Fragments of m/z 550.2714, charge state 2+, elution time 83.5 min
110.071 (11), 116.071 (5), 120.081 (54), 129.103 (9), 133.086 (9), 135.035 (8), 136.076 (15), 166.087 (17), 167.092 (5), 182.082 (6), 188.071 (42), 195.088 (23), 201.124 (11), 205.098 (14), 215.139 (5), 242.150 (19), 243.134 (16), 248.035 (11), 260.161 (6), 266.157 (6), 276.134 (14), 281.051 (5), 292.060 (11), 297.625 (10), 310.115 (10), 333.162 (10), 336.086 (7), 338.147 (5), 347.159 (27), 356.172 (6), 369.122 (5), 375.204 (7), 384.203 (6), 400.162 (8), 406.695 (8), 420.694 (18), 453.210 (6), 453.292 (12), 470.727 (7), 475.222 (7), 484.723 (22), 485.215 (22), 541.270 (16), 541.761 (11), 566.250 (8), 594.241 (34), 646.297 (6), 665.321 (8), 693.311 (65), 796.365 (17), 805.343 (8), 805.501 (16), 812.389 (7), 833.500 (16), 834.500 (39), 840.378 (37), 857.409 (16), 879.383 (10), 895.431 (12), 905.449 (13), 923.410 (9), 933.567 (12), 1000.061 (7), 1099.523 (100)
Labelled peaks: b6 at 693.311; imm(F) at 120.081; b7 at 840.378; b5 at 594.241; b6++ at 347.159; b2 at 195.088; b8++ at 484.723; y2-H2O at 242.150; b7++ at 420.694; p-H2O++ at 541.270; y2-NH3 at 243.134; y7 at 905.449; imm(H) at 110.071; p-NH3++ at 541.761; b5++ at 297.625; b3 at 310.115; int(HDF) at 400.162; a5 at 566.250; a7 at 812.389; int(VFQ) at 375.204; y2 at 260.161; int(FHV) at 384.203; a2 at 167.092
Top candidate: GHDFHVFQI (confidence 99%)
Formula: C52H70N14O13
Error: +3.2 ppm
Bond coverage: 6 of 8
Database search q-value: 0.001
Protein match: BCAS3 microtubule associated cell migration factor (BCAS3, Q9H6U6)
Residues: 373-381
Species: Homo sapiens
Measured neutral mass: 1098.528 Da
Looks chimeric with: FHAEPVDVW [z=2] - y1 at 205.098; b3 at 356.172; b4 at 485.215; b7 at 796.365; b8 at 895.431

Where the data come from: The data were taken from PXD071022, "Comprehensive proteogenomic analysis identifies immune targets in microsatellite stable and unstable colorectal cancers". Sample species: Homo sapiens. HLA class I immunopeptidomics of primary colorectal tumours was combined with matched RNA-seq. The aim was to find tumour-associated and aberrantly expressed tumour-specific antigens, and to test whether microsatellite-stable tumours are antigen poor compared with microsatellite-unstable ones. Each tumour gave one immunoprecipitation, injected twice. The sample: material: primary tumor tissue (colon); clinical group: colorectal adenocarcinoma; extract: HLA class I peptides (W6/32 immunoprecipitation). The analysis was done without digesting the sample with a protease. The instrument in this experiment was Orbitrap Ascend.